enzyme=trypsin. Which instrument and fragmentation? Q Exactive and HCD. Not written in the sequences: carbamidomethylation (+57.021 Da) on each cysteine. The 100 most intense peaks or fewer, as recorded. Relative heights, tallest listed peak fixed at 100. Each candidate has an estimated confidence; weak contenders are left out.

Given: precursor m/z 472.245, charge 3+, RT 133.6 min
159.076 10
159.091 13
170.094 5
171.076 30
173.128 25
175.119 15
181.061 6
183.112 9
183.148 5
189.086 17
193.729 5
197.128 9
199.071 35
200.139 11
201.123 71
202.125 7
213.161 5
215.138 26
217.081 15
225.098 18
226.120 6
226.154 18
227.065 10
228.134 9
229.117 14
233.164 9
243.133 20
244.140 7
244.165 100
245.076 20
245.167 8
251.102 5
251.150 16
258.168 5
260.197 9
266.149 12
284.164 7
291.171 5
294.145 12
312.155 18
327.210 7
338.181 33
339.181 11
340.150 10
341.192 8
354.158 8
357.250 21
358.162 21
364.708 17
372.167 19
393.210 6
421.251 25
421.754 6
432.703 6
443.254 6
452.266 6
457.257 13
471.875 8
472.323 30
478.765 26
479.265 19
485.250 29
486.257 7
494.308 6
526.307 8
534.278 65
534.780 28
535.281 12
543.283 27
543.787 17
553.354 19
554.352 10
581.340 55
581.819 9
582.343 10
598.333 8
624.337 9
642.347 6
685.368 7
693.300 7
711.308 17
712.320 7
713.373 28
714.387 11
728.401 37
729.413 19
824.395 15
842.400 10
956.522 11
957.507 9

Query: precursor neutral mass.
Neutral mass = 3 × (m/z − 1.00728) = 1413.713 Da.

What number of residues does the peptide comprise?
Number of residues: 12.

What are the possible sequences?
ESLEDLFSHIPK
Conf.: 99%

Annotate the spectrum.
189.086 is a2, 199.071 is b2-H2O, 217.081 is b2, 226.154 is y2-H2O, 244.165 is y2, 245.167 is y2 M+1, 291.171 is y5++, 312.155 is b3-H2O, 338.181 is int. SHI, 339.181 is int. SHI M+1, 340.150 is int. LED-H2O, 354.158 is int. FSH-H2O, 357.250 is y3, 358.162 is int. LED, 364.708 is y6++, 372.167 is int. FSH, 421.251 is y7++, 421.754 is y7++ M+1, 478.765 is y8++, 479.265 is y8++ M+1, 485.250 is int. LFSH, 486.257 is int. LFSH M+1, 494.308 is y4, 534.278 is y9-H2O++, 534.780 is y9-H2O++ M+1, 535.281 is y9-H2O++ M+2, 543.283 is y9++, 543.787 is y9++ M+1, 581.340 is y5, 582.343 is y5 M+1, 728.401 is y6, 956.522 is y8

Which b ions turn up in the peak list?
b2.